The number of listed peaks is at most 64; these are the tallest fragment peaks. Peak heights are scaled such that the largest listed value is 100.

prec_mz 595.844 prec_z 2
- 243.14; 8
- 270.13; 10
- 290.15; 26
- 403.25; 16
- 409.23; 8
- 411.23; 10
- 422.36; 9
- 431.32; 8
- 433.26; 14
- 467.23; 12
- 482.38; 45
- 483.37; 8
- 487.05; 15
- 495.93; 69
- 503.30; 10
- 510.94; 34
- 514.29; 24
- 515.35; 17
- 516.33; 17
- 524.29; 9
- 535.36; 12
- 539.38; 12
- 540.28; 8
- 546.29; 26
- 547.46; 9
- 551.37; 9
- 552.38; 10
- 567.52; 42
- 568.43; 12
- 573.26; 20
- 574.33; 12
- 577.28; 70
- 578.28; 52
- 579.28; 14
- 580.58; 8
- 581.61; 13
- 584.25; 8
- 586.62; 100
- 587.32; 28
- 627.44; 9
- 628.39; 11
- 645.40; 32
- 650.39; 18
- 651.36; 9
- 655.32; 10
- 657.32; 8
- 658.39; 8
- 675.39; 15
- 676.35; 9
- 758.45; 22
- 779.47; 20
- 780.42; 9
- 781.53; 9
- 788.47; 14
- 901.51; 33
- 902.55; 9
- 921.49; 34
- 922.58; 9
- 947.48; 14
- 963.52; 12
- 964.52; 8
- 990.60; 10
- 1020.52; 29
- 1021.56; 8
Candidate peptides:
1) AVVYIEILDR 0.90
Calculated monoisotopic mass: 1189.6707 Da | Intensity explained: 39% | Cleavages seen: 7 of 9 | Measured neutral mass: 1189.673 Da | Stretches of unproven order: A1-V2, D9-R10
Peak identities: 290.15 -> y(2) +DR, 403.25 -> y(3) +L, 516.33 -> y(4) +I, 645.40 -> y(5) +E, 758.45 -> y(6) +I, 921.49 -> y(7) +Y, 1020.52 -> y(8) +V, 510.94 -> y(8)(2+), 270.13 -> b(3) +AVV, 433.26 -> b(4) +Y, 546.29 -> b(5) +I, 675.39 -> b(6) +E, 788.47 -> b(7) +I, 901.51 -> b(8) +L, 657.32 -> b(6)-18, 586.62 -> p-18(2+), 547.46 -> b(5) iso1, 676.35 -> b(6) iso1, 902.55 -> b(8) iso1, 922.58 -> y(7) iso1, 1021.56 -> y(8) iso1

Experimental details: Experimental condition: run type: standard; material: synthetic tryptic peptide pool. MS instrument: Orbitrap Fusion ETD | fragmentation: CID. Fragment m/z values are accurate only to about 0.5. Sample: chemically synthesised peptides.